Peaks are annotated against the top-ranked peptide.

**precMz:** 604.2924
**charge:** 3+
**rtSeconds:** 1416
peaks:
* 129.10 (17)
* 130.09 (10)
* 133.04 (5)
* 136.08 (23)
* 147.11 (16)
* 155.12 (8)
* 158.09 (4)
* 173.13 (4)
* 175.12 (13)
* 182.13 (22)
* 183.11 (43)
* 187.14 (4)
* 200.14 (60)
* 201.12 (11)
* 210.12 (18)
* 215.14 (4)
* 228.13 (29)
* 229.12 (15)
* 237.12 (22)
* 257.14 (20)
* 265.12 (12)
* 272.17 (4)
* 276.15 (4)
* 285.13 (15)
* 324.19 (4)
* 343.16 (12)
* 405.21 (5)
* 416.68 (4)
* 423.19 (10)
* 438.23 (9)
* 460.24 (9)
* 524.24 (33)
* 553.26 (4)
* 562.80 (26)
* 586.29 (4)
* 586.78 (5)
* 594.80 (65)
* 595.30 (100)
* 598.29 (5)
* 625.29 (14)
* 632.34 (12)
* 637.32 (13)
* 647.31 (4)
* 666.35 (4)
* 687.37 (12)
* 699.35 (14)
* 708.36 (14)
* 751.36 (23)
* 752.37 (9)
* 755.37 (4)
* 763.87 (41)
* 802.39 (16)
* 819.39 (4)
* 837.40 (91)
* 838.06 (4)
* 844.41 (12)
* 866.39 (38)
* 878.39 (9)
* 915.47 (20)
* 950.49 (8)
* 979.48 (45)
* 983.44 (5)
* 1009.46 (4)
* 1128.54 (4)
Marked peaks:
- y1, 175.12
- y6, 632.34
- y8, 844.41
- y12++, 699.35
- y13++, 763.87
- y14++, 837.40
- b2, 285.13
- y1-NH3, 158.09
- b8-NH3++, 524.24
- a2, 257.14
- parent-H2O+++, 598.29
Plausible peptides:
1. HFENRPWPDESAVAR (prob. 0.90)
Chemical formula: C80H115N25O24
Theoretical neutral mass: 1809.8547 Da
Error: +0.4 ppm
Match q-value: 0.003
Order not fixed by the main ion series: N4-W7, P8-D9, E10-A14
Apparently also in the isolation window: QVLDNLTM(ox)EK, charge 2, m/z 603.81; its peaks: y1 147.11, b2 228.13, y2 276.15, y3 423.19, y5 637.32, y6 751.36, y7 866.39, y8 979.48

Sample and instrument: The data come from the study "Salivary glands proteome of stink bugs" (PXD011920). Comparative proteomics of salivary glands from two phytophagous stink bugs, the invasive brown marmorated stink bug and the native southern green stink bug, to characterise salivary proteins potentially involved in plant-insect interactions. Salivary glands were dissected from mature females of each species and analysed by LC-MS/MS. Sample details: material: salivary glands (mature females); extract: soluble protein, trypsin digest. Digestion was done with trypsin. MS used: Q Exactive Plus.